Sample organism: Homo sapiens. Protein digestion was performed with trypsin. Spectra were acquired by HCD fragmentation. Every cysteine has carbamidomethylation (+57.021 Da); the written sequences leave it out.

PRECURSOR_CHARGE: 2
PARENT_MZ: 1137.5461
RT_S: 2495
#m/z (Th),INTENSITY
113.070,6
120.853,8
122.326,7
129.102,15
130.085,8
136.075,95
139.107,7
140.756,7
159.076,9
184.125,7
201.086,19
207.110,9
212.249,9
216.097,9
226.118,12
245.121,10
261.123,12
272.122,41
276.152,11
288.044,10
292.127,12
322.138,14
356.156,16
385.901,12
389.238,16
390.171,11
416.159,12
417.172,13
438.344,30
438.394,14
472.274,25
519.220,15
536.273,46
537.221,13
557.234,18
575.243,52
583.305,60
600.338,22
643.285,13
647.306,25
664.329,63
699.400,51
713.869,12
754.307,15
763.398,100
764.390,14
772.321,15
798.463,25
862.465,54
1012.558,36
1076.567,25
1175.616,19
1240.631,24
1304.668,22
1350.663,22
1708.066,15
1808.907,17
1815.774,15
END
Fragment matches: 276.152: y2+, 389.238: y3+, 536.273: y4+, 664.329: y5+, 763.398: y6+, 862.465: y7+, 1076.567: y9+, 201.086: b2+, 272.122: b3+, 129.102: y1-H2O+, 130.085: y1-NH3+, 472.274: y4-CH4SO+, 647.306: y5-NH3+, 699.400: y6-CH4SO+, 798.463: y7-CH4SO+, 1012.558: y9-CH4SO+, 1350.663: y11-NH3+, 417.172: b4-H2O+, 575.243: b6-H2O+, 159.076: int(GT), 216.097: int(SQ), 261.123: int(M[Oxidation]L), 292.127: int(QY), 322.138: int(YGT), 136.075: Y immonium
Interpretation: EAAYGTSQVQYDVVVQM[Oxidation]LEK
Est. probability: 90%
Modifications: oxidation on M17 | Calculated mass: 2273.0886 Da | Explained intensity: 62% | Cleavages seen: 9 of 19 | Protein: RIB43A-like with coiled-coils protein 1 (RIBC1, Q8N443) | Position in protein: 63-82 | Neutral mass: 2273.078 Da | Residues whose order the peaks leave open: E1-A2, Y4-Y11, D12-V13, E19-K20